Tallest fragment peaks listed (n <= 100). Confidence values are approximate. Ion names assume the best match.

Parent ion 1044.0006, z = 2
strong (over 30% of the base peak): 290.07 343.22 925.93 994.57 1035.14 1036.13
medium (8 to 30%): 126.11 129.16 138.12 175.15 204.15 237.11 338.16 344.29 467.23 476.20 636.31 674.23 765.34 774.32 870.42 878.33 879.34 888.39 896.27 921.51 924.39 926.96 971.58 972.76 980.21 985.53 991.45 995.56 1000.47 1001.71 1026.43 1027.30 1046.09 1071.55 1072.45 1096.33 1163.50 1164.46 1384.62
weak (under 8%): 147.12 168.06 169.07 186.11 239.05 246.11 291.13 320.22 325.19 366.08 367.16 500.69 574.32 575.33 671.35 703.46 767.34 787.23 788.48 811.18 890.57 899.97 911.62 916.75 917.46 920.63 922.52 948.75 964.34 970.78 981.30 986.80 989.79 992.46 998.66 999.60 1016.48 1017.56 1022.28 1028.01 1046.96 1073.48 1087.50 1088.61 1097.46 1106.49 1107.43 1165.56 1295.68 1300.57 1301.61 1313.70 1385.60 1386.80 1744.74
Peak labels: 147.12 -> y1 +K, 246.11 -> y2 +V, 343.22 -> y3 +P, 574.32 -> y5 +CK, 703.46 -> y6 +E, 1016.48 -> y9 +PTD, 1087.50 -> y10 +A, 1313.70 -> y12 +PE, 671.35 -> b6, 774.32 -> b7 +C, 1000.47 -> b9 +PE, 1071.55 -> b10 +A, 1384.62 -> b13 +PTD, 1744.74 -> b16 +ECK, 129.16 -> y1-H2O, 325.19 -> y3-H2O, 999.60 -> y9-NH3, 1295.68 -> y12-H2O, 921.51 -> b17++ or y17-H2O++, 1035.14 -> p-H2O++, 1072.45 -> b10 iso1, 1385.60 -> b13 iso1
Suggested sequence: NLREGTCPEAPTDECKPVK
Reliability: confident, 99%
Modified residues: none | Theoretical neutral mass: 2085.9823 Da | Matched intensity: 27% | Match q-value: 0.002 | From protein: Serotransferrin (TF, P02787) | Taxon: Homo sapiens | Neutral mass: 2085.987 Da | Residues the ladder does not order: N1-T6, P8-E9, P11-D13, C15-K16

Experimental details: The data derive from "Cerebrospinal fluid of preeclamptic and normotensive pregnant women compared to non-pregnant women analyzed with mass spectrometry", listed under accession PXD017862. Species sampled: Homo sapiens. Sample conditions: material: cerebrospinal fluid; clinical group: non-pregnant. Cleavage enzyme: trypsin. The mass spectrometer used was Orbitrap Fusion Lumos, with HCD as the fragmentation method. Fragment m/z values are accurate only to about 0.5.